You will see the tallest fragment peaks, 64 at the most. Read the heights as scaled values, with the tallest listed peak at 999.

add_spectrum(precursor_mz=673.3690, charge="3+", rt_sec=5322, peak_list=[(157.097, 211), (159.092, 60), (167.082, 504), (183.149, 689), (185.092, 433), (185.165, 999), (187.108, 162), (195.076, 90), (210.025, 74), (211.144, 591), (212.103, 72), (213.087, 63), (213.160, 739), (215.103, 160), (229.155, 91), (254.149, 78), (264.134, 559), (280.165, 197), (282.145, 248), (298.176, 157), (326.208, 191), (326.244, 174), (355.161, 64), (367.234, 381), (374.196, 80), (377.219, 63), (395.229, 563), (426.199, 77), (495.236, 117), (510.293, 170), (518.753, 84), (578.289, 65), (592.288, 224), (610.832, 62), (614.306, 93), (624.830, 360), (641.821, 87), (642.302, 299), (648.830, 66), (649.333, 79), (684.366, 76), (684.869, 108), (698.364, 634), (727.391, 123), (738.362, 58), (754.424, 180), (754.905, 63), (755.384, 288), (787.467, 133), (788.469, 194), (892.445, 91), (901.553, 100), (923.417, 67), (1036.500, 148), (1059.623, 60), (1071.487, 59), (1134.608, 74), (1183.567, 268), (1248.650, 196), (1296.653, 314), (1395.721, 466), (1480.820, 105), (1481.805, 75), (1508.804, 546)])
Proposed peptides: {"VIIYQHPPWNFIPSPLP": 0.99}
PTMs: none | Calculated monoisotopic mass: 2017.0826 Da | Matched intensity: 58% | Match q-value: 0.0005 | Source protein: Failed axon connections protein (PLOB_00025530, A0ABN8NQE3) | Precursor neutral mass: 2017.085 Da | Specificity: one end was not made by the enzyme
Assigned peaks: y2 (229.155), y3 (326.208), y5 (510.293), b2 (213.160), b3 (326.244), b6 (754.424), b9 (1134.608), b10 (1248.650), b10(2+) (624.830), b11 (1395.721), b11(2+) (698.364), b12 (1508.804), b12(2+) (754.905), y2-H2O (211.144), y4-H2O (395.229), a2 (185.165), a12 (1480.820), int. PSP-H2O (264.134), int. IPS-H2O (280.165), int. PSP (282.145), int. IPS (298.176), int. PPWN (495.236), int. PPWNF (642.302), int. PPWNFI (755.384), imm W (159.092)

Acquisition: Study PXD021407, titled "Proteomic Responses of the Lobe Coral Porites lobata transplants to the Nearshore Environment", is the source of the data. The sample comes from Porites lobata. The sample: material: coral fragment; extract: host S9 post-mitochondrial protein fraction, tryptic digest. Digestion protease: trypsin. Measured on Q Exactive (HCD).